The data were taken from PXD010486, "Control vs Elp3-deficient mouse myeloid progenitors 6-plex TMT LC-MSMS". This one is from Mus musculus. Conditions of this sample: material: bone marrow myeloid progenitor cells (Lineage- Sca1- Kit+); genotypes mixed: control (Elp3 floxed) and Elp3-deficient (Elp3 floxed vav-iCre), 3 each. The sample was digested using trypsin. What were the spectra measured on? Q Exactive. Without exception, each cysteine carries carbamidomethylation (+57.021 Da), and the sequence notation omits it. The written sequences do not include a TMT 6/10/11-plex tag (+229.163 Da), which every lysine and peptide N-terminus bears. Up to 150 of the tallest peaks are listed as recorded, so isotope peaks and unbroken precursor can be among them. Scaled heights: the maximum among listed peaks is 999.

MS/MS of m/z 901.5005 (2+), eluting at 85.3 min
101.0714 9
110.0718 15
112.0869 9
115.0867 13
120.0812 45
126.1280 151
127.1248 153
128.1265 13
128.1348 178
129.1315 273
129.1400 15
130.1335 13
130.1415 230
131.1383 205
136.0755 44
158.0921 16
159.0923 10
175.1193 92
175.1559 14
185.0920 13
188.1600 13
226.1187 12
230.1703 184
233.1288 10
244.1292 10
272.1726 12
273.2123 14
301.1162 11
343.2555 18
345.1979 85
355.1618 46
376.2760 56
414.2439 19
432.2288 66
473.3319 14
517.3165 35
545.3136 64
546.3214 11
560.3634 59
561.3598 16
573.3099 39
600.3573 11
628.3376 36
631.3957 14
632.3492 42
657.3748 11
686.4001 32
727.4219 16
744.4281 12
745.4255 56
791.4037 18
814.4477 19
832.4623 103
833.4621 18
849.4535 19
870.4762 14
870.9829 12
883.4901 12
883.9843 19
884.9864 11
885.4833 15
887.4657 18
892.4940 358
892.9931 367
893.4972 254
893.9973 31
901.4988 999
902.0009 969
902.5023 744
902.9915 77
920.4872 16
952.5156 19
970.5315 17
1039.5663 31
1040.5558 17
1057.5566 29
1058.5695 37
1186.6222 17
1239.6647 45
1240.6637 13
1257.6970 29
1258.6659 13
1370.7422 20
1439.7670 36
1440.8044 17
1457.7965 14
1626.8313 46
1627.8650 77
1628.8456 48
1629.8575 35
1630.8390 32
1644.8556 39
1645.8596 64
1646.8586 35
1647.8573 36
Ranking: unidentified